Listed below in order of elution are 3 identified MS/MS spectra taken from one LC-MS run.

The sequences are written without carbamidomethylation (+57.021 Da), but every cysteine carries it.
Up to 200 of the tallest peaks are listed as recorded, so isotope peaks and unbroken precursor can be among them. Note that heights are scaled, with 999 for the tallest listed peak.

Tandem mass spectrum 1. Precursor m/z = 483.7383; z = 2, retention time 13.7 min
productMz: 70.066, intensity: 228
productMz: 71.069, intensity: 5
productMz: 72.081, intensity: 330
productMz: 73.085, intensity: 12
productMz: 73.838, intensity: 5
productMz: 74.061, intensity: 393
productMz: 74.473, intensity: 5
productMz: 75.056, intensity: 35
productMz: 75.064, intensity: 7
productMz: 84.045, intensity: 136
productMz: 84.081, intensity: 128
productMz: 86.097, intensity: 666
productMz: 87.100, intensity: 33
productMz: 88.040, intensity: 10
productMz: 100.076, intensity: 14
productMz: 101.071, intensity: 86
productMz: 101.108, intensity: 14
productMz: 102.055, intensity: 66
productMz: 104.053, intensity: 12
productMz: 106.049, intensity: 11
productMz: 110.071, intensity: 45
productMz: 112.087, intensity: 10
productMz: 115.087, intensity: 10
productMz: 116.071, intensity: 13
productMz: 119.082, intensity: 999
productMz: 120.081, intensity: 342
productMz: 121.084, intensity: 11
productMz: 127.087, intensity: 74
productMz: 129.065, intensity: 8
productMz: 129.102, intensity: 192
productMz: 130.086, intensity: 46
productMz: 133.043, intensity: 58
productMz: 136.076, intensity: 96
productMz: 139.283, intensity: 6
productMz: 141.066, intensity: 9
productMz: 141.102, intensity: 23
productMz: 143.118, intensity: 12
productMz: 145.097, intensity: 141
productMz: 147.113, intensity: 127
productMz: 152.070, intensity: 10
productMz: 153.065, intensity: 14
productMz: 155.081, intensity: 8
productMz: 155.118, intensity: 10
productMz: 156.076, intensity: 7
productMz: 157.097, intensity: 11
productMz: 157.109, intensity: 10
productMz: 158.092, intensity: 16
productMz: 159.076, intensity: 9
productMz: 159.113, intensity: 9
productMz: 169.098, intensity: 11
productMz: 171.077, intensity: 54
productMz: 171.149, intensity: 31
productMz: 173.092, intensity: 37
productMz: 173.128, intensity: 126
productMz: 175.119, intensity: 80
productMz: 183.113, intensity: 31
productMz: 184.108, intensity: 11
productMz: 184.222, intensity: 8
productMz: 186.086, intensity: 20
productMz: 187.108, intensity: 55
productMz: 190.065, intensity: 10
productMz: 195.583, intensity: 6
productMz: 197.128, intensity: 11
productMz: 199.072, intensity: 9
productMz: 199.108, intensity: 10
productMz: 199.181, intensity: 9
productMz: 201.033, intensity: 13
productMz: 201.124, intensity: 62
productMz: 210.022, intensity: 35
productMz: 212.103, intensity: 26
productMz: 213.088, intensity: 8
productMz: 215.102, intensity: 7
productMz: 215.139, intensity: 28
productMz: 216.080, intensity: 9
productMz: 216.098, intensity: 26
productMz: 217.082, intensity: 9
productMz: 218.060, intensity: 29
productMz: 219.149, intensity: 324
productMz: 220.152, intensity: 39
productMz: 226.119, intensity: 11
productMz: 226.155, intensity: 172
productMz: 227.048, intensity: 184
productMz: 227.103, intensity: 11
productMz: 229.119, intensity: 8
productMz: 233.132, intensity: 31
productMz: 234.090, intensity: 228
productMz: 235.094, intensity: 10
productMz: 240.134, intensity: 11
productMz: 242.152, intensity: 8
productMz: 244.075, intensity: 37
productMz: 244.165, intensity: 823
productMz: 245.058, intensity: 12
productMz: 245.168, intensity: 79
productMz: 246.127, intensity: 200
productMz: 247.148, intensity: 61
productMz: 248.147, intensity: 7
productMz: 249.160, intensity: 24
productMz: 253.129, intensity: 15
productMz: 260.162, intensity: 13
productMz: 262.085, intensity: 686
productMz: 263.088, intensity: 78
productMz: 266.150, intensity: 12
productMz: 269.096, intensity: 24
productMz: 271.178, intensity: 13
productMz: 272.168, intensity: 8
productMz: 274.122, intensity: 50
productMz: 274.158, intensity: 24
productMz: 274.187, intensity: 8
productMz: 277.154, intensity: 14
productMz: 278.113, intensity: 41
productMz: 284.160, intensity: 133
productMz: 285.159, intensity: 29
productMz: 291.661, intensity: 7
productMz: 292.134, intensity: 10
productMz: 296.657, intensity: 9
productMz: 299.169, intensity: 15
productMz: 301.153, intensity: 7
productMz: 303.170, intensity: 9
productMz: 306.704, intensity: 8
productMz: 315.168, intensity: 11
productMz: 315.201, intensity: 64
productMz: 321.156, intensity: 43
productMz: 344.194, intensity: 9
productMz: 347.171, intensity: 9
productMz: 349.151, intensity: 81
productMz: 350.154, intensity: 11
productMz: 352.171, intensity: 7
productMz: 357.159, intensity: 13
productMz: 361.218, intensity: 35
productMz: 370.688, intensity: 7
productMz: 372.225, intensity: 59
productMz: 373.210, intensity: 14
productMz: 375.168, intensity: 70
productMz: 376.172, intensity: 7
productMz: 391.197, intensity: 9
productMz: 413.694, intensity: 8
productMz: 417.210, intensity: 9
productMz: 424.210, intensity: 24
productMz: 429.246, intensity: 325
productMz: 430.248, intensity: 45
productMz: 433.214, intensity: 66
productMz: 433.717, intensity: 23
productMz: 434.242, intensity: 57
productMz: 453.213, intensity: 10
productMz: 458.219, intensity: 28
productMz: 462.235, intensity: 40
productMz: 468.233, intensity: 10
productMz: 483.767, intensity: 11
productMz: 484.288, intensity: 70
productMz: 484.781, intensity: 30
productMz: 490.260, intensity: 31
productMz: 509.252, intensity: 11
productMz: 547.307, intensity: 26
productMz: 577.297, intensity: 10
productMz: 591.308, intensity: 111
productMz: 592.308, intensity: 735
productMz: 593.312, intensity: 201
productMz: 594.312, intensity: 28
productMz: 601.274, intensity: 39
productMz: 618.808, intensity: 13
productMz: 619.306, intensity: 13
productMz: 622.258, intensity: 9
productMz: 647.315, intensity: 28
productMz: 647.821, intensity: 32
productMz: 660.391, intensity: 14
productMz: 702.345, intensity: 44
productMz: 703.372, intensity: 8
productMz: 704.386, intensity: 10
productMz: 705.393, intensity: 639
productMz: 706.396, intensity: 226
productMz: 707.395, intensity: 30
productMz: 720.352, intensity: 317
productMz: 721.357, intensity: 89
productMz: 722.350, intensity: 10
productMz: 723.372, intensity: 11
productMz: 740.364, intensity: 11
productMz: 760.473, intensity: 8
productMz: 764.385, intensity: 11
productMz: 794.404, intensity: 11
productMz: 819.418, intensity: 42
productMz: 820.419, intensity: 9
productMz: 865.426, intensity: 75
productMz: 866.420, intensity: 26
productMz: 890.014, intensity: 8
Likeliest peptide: TCIYGGAPK, 0.99
Precursor error: -2.1 ppm
What each peak is: 70.07 is imm(P) | 71.07 is imm(P) isotope | 74.06 is a1 | 75.06 is a1 isotope | 84.08 is imm(K-NH3) | 86.10 is imm(L/I) | 87.10 is imm(L/I) isotope | 101.07 is internal GA-CO | 101.11 is imm(K) | 129.07 is internal GA | 129.10 is y1-H2O | 130.09 is y1-NH3 | 133.04 is imm(C(cam)) | 136.08 is imm(Y) | 141.10 is internal AP-CO | 147.11 is y1 | 169.10 is internal AP | 186.09 is internal GGA | 226.12 is internal GAP | 226.16 is y2-H2O | 234.09 is a2 | 235.09 is a2 isotope | 244.08 is b2-H2O | 244.17 is y2 | 245.17 is y2 isotope | 246.13 is internal CI-CO | 249.16 is internal IY-CO | 262.09 is b2 | 263.09 is b2 isotope | 274.12 is internal CI | 277.15 is internal IY | 278.11 is internal YGG | 296.66 is y6(2+) | 315.20 is y3 | 347.17 is a3 | 349.15 is internal YGGA | 350.15 is internal YGGA isotope | 357.16 is b3-H2O | 372.23 is y4 | 375.17 is b3 | 376.17 is b3 isotope | 391.20 is internal IYGG | 429.25 is y5 | 430.25 is y5 isotope | 433.21 is y8(2+) | 433.72 is y8(2+) isotope | 592.31 is y6 | 593.31 is y6 isotope | 594.31 is y6 2nd isotope | 705.39 is y7 | 706.40 is y7 isotope | 707.40 is y7 2nd isotope | 865.43 is y8

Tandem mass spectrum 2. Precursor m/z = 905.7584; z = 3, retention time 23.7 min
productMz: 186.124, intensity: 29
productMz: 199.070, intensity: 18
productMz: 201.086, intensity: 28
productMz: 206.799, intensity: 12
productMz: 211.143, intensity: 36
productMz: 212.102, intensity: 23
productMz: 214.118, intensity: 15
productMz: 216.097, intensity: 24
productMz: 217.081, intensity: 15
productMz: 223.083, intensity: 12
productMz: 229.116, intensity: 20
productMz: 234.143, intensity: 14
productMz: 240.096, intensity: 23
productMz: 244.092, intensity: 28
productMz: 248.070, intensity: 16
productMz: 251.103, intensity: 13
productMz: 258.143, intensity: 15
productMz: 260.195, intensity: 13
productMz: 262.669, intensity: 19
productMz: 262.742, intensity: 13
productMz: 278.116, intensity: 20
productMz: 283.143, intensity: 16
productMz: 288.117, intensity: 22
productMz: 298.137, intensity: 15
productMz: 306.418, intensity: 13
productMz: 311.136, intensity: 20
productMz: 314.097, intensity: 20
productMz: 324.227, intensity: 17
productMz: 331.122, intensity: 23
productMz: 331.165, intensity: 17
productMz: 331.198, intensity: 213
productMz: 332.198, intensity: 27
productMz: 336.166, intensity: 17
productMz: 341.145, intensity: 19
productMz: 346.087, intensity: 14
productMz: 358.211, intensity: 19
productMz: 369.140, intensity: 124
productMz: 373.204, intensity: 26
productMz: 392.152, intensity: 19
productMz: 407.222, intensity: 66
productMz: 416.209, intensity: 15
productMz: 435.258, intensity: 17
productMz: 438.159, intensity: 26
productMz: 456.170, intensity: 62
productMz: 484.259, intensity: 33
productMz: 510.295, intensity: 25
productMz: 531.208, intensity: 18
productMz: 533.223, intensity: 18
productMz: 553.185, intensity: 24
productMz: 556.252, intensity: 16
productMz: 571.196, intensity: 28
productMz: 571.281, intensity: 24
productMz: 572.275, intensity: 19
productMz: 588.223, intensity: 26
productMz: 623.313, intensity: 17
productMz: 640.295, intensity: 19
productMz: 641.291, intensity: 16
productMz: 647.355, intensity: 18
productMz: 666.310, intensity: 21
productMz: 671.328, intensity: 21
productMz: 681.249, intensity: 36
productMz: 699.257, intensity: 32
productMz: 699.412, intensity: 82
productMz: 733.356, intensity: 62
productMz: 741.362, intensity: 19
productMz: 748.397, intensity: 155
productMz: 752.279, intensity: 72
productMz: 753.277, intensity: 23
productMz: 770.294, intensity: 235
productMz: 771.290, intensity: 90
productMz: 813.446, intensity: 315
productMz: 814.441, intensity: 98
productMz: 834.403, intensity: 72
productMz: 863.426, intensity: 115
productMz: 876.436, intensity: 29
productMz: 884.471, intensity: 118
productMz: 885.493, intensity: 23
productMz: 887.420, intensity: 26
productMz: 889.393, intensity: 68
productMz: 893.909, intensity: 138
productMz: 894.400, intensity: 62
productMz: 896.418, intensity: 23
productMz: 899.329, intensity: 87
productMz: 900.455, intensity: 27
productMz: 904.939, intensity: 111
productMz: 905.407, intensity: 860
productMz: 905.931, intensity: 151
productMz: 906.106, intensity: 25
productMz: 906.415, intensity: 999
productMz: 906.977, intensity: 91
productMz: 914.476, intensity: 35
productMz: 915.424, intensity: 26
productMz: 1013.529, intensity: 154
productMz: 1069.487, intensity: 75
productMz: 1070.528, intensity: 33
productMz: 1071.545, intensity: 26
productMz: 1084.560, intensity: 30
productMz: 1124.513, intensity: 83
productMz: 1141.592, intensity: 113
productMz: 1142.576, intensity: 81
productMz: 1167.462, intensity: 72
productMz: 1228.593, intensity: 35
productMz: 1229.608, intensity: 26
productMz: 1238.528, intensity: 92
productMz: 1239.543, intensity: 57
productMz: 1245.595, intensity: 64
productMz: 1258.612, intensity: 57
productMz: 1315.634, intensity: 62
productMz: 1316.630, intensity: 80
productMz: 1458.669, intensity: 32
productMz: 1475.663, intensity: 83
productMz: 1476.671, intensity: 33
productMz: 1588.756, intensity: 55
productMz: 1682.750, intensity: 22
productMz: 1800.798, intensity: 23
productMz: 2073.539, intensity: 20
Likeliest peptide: QGAESDQAEPIICSSGAEAPANSLPSK isolated at M+1, 0.90
From protein: Mitochondrial antiviral-signaling protein (MAVS, Q7Z434)
What each peak is: 199.07 is internal ES-H2O | 201.09 is internal AE | 211.14 is internal PI | 216.10 is internal SGA | 217.08 is internal ES | 234.14 is y2 | 240.10 is b3-NH3 | 244.09 is internal DQ | 248.07 is internal CS | 288.12 is internal AES | 298.14 is internal AEP | 324.23 is internal PII | 331.12 is internal SDQ | 331.20 is y3 | 332.20 is y3 isotope | 369.14 is b4-NH3 | 407.22 is y8(2+) | 456.17 is b5-NH3 | 484.26 is internal PIIC | 571.20 is b6-NH3 | 588.22 is b6 | 699.26 is b7-NH3 | 770.29 is b8-NH3 | 813.45 is y8 | 884.47 is y9 | 899.33 is b9-NH3 | 1013.53 is y10 | 1084.56 is y11 | 1141.59 is y12 | 1228.59 is y13 | 1315.63 is y14 | 1316.63 is y14 isotope | 1458.67 is y15-NH3 | 1475.66 is y15 | 1476.67 is y15 isotope | 1588.76 is y16

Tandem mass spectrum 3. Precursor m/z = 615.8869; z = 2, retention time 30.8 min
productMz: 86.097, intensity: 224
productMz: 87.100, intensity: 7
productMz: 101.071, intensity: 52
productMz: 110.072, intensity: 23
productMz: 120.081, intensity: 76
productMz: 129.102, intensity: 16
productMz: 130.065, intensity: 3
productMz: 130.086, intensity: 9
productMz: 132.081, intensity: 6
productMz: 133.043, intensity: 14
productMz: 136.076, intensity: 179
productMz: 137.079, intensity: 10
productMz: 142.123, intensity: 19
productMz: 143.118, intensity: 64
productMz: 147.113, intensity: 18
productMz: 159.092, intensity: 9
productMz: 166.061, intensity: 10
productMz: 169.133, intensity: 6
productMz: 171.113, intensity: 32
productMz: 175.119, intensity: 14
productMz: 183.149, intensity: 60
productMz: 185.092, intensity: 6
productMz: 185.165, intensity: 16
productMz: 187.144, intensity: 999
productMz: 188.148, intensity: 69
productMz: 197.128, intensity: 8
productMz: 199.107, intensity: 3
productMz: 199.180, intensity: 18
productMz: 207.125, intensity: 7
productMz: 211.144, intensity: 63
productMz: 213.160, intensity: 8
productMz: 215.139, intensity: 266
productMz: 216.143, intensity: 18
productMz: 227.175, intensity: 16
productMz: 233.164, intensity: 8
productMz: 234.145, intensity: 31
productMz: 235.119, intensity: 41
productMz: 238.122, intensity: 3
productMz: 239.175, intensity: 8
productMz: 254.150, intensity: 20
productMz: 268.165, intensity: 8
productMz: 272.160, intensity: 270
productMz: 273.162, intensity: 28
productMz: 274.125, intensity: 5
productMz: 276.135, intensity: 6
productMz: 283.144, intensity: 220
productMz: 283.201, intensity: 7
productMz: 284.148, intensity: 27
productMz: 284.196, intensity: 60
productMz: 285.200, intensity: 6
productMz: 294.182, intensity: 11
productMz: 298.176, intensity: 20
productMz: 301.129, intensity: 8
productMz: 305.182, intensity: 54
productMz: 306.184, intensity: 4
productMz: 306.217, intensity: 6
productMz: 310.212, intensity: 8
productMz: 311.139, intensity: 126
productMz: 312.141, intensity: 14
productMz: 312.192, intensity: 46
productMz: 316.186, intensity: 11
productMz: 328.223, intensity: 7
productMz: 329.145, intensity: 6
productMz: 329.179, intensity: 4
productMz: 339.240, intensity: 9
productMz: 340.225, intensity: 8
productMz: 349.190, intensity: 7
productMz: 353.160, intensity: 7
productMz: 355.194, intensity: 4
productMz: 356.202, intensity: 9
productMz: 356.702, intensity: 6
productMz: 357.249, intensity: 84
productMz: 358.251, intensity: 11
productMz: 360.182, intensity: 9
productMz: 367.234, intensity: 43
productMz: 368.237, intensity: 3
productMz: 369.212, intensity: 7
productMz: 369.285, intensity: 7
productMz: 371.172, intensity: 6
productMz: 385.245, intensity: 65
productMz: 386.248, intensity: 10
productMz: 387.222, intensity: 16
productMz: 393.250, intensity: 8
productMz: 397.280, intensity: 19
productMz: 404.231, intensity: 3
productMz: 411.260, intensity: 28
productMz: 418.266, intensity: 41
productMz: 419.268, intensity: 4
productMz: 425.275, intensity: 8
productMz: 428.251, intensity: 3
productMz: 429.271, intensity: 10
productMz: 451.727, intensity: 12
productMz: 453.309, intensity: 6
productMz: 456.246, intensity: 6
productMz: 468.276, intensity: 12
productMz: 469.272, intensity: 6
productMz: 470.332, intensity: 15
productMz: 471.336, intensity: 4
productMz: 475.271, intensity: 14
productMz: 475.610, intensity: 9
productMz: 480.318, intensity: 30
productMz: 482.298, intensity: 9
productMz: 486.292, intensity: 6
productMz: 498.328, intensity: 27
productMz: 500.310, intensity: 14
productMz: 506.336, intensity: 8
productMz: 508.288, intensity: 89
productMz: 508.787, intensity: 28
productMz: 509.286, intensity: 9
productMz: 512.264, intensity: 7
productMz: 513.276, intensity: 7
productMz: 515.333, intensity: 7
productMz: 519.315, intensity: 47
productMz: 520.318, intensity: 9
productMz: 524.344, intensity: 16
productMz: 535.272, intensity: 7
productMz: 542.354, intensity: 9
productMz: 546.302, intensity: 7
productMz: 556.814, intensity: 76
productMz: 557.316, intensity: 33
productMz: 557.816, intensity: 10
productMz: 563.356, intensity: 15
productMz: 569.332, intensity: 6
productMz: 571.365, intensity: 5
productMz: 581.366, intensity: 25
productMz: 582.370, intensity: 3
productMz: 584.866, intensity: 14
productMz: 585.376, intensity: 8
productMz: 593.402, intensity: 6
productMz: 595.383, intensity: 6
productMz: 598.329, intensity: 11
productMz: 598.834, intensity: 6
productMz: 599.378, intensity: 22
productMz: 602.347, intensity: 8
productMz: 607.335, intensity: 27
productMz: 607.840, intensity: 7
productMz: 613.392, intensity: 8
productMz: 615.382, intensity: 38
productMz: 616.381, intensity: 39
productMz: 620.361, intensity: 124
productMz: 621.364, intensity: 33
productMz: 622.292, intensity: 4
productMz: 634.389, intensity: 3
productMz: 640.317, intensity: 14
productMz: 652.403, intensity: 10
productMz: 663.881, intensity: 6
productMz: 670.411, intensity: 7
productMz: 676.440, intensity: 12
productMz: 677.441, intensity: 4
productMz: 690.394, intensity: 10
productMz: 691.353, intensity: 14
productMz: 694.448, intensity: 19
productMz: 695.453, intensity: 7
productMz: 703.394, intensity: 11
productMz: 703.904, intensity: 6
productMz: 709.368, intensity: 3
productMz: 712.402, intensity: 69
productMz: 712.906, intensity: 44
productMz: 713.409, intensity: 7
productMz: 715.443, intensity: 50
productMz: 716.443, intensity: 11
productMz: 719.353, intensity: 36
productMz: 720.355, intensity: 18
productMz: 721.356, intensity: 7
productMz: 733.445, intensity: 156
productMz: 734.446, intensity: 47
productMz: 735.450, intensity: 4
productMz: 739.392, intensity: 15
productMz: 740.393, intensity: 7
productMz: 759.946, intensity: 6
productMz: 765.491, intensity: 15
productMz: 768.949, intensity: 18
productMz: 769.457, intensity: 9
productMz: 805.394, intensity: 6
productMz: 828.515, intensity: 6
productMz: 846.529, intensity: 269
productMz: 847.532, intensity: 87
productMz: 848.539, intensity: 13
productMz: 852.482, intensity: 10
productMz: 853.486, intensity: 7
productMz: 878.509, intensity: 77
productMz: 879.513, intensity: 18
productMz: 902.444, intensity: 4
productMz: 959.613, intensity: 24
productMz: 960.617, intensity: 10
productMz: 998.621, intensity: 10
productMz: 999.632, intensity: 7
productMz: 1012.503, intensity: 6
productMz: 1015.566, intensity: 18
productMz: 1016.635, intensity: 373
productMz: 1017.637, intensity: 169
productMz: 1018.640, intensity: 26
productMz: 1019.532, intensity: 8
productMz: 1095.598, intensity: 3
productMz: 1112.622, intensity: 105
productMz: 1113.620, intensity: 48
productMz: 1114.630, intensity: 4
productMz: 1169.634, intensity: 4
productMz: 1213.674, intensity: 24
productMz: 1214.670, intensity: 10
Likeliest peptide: TIGILITTIASK, 0.99
Precursor error: -0.2 ppm | From protein: Transportin-2 (TNPO2, O14787)
What each peak is: 86.10 is imm(L/I) | 87.10 is imm(L/I) isotope | 129.10 is y1-H2O | 130.09 is y1-NH3 | 143.12 is internal IG-CO | 147.11 is y1 | 171.11 is internal IG | 187.14 is a2 | 188.15 is a2 isotope | 197.13 is b2-H2O | 199.18 is internal IL-CO | 215.14 is b2 | 216.14 is b2 isotope | 227.18 is internal IL | 234.15 is y2 | 254.15 is b3-H2O | 272.16 is b3 | 273.16 is b3 isotope | 284.20 is internal IGI | 285.20 is internal IGI isotope | 298.18 is internal ITT-H2O | 305.18 is y3 | 306.18 is y3 isotope | 310.21 is internal LIT-H2O | 316.19 is internal ITT | 328.22 is internal LIT | 357.25 is a4 | 358.25 is a4 isotope | 367.23 is b4-H2O | 368.24 is b4-H2O isotope | 385.25 is b4 | 386.25 is b4 isotope | 387.22 is internal TTIA | 397.28 is internal IGIL | 418.27 is y4 | 419.27 is y4 isotope | 429.27 is internal LITT | 470.33 is a5 | 471.34 is a5 isotope | 498.33 is b5 | 500.31 is y10-NH3(2+) | 519.32 is y5 | 520.32 is y5 isotope | 593.40 is b6-H2O | 602.35 is y6-H2O | 620.36 is y6 | 621.36 is y6 isotope | 694.45 is b7-H2O | 695.45 is b7-H2O isotope | 733.45 is y7 | 734.45 is y7 isotope | 735.45 is y7 2nd isotope | 828.52 is y8-H2O | 846.53 is y8 | 847.53 is y8 isotope | 848.54 is y8 2nd isotope | 959.61 is y9 | 960.62 is y9 isotope | 998.62 is y10-H2O | 999.63 is y10-H2O isotope | 1016.64 is y10 | 1017.64 is y10 isotope | 1018.64 is y10 2nd isotope
Another precursor seems to contribute: YFLPITPHYVTQVIR, 3+, precursor 616.35. Ions: 175.12 is y1 | 311.14 is b2 | 515.33 is y4 | 616.38 is y5 | 715.44 is y6 | 878.51 is y7 | 1015.57 is y8 | 1112.62 is y9 | 1213.67 is y10

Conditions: The sample comes from Homo sapiens. Sample details: run type: fraction series; strain: Hep3B; material: cells; health: hepatocellular carcinoma; method: Q Exactive, data-dependent LC-MS/MS; fraction: fraction 21. The data were collected using HCD fragmentation.